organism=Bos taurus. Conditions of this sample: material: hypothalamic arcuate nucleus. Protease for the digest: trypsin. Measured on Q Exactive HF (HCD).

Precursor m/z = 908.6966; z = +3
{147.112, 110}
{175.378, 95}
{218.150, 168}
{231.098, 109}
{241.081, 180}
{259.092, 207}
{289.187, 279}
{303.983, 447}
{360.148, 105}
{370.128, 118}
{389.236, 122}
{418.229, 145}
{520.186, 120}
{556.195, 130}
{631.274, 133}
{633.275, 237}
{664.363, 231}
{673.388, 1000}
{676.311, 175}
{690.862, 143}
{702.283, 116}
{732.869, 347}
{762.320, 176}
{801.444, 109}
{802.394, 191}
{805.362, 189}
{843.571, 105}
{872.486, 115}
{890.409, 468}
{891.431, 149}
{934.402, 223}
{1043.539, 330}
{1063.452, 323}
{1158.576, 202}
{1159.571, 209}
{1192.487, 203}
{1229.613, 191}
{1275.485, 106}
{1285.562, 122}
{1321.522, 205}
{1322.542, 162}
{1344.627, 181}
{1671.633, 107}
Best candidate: EEEGEKEEEEGQEEEEEEEEAAK
Assignment confidence: 0.99
PTMs: none
Calculated mass: 2723.0577 Da
Mass error: +3.8 ppm
Cleavages seen: 13 of 22
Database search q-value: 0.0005
Source protein: Neurofilament medium polypeptide (NEFM, O77788)
Annotation:
{147.112, 110} y1
{175.378, 95} none
{218.150, 168} y2
{231.098, 109} a2
{241.081, 180} b2-H2O
{259.092, 207} b2
{289.187, 279} y3
{303.983, 447} none
{360.148, 105} none
{370.128, 118} b3-H2O
{389.236, 122} none
{418.229, 145} y4
{520.186, 120} none
{556.195, 130} b5-H2O
{631.274, 133} none
{633.275, 237} none
{664.363, 231} none
{673.388, 1000} none
{676.311, 175} y6
{690.862, 143} none
{702.283, 116} b6
{732.869, 347} none
{762.320, 176} none
{801.444, 109} none
{802.394, 191} none
{805.362, 189} y7
{843.571, 105} none
{872.486, 115} none
{890.409, 468} none
{891.431, 149} none
{934.402, 223} y8
{1043.539, 330} none
{1063.452, 323} y9
{1158.576, 202} none
{1159.571, 209} none
{1192.487, 203} y10
{1229.613, 191} none
{1275.485, 106} b11
{1285.562, 122} none
{1321.522, 205} y11
{1322.542, 162} none
{1344.627, 181} none
{1671.633, 107} none